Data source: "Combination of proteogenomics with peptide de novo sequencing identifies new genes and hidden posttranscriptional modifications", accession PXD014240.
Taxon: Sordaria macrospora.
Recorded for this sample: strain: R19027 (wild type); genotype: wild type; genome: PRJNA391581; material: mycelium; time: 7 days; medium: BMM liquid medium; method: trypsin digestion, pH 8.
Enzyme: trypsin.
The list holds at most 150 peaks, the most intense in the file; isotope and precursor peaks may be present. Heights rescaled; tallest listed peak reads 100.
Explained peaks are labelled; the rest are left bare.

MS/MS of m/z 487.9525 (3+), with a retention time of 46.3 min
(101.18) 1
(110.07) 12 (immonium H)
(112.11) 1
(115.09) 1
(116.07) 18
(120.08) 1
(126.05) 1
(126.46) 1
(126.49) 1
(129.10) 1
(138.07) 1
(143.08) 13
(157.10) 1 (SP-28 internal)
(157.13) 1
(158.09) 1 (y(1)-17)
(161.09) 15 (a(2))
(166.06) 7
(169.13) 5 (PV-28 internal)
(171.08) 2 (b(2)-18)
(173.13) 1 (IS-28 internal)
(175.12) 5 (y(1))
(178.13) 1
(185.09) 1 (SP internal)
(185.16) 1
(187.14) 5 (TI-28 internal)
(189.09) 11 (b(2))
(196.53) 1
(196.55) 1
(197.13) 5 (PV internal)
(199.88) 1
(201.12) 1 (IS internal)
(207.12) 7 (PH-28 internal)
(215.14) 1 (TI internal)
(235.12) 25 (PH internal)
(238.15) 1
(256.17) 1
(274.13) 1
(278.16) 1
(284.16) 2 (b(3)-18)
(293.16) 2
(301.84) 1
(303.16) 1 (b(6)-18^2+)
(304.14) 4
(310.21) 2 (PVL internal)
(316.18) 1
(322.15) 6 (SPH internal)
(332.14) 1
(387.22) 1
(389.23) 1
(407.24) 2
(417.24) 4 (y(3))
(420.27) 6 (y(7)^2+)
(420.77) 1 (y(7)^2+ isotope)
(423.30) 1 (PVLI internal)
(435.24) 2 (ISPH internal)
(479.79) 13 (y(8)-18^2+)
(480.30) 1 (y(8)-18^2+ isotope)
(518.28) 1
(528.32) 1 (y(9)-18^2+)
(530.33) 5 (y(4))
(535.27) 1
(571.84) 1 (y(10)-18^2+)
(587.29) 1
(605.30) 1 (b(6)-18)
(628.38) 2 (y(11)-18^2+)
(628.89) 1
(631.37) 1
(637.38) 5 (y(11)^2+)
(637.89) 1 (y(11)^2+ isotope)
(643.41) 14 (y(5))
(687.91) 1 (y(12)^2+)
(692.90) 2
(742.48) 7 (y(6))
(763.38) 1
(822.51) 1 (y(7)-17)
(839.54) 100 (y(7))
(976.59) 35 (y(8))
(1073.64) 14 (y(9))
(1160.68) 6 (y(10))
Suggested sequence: STISPHPVLILER [firm, 99%]
Mods: none; Chemical formula: C66H112N18O19; Precursor error: +0.4 ppm; Intensity explained: 84%; Species: Sordaria macrospora; Measured neutral mass: 1460.836 Da